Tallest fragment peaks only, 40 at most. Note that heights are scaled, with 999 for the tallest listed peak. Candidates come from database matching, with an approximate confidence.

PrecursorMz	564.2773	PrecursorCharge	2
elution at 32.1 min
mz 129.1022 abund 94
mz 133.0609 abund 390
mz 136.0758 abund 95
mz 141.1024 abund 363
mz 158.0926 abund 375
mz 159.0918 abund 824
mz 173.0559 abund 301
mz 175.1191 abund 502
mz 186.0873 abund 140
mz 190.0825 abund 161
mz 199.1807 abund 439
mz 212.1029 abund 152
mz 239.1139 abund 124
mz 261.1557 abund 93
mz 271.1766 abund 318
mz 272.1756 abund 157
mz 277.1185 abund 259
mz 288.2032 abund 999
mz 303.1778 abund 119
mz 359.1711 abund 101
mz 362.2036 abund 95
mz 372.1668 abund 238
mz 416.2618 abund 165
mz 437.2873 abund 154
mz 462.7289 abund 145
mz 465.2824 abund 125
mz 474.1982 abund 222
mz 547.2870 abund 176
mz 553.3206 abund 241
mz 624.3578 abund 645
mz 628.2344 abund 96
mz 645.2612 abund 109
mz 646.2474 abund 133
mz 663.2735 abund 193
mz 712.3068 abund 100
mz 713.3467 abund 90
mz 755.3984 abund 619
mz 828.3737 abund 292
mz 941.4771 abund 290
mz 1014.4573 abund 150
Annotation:
* 175.1191 = y1 +R
* 303.1778 = y2 +Q
* 416.2618 = y3 +I
* 553.3206 = y4 +H
* 624.3578 = y5 +A
* 755.3984 = y6 +M
* 941.4771 = y7 +W
* 186.0873 = b2 +NA
* 372.1668 = b3 +W
* 462.7289 = y7-NH3²⁺
* 158.0926 = a2
* 159.0918 = immonium W
Leading candidate: NAWMAHIQR as its M+1 isotope
P(correct): 0.90
Also possible: n/a
PTMs: none
Formula: C49H75N17O12S
Theoretical neutral mass: 1125.5502 Da
Intensity explained: 42%
Bonds covered: 7 of 8
Source protein: Rho guanine nucleotide exchange factor 18 (ARHGEF18, Q6ZSZ5)
Taxon: Homo sapiens
Neutral mass: 1126.540 Da (M+1 peak)
Stretches of unproven order: N1-A2

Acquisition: The origin of the sample is Homo sapiens. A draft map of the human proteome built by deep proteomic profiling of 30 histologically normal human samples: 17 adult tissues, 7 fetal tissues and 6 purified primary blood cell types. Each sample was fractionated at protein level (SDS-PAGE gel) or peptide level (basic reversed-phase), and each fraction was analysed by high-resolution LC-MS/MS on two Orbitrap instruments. Sample conditions: clinical group: histologically normal; time: adult; material: CD4+ T cells; extract: basic reversed-phase peptide fractionation; method: basic reversed-phase fractionation, LTQ Orbitrap Elite; fraction: 12. Protease for the digest: trypsin. Tandem mass spectra were obtained by HCD.